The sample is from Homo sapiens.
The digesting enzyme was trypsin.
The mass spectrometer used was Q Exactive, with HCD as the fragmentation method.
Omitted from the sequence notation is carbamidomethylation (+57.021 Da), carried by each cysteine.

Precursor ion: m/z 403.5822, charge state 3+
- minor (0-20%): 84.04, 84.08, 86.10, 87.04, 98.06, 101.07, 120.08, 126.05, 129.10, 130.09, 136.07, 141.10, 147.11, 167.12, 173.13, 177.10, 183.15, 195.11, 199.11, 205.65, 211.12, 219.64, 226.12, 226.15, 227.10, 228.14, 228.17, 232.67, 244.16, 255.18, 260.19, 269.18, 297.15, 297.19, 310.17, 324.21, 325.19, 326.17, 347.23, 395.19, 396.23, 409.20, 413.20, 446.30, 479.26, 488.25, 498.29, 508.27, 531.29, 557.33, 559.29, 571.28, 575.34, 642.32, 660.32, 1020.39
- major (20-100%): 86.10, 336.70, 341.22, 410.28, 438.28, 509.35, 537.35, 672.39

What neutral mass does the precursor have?
Take the m/z, subtract 1.00728, multiply what remains by 3, and you get 1207.725 Da.

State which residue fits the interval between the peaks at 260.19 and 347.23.
The observed gap, 87.04, agrees with the residue mass of serine (S), 87.03.

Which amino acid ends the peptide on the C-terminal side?
K, lysine.

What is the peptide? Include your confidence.
ARPLVPEVSIK, probability 0.99

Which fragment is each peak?
147.11 -> y1 | 260.19 -> y2 | 347.23 -> y3 | 446.30 -> y4 | 575.34 -> y5 | 672.39 -> y6 | 336.70 -> y6²⁺ | 228.14 -> b2 | 438.28 -> b4 | 537.35 -> b5 | 269.18 -> b5²⁺ | 129.10 -> y1-H2O | 130.09 -> y1-NH3 | 557.33 -> y5-H2O | 211.12 -> b2-NH3 | 410.28 -> a4 | 509.35 -> a5 | 199.11 -> int. PE-CO | 227.10 -> int. PE | 326.17 -> int. VPE | 413.20 -> int. PEVS | 84.04 -> imm. E-H2O | 84.08 -> imm. K-NH3 | 86.10 -> imm. L/I

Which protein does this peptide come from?
Multifunctional protein CAD (CAD, P27708), residues 155 to 165.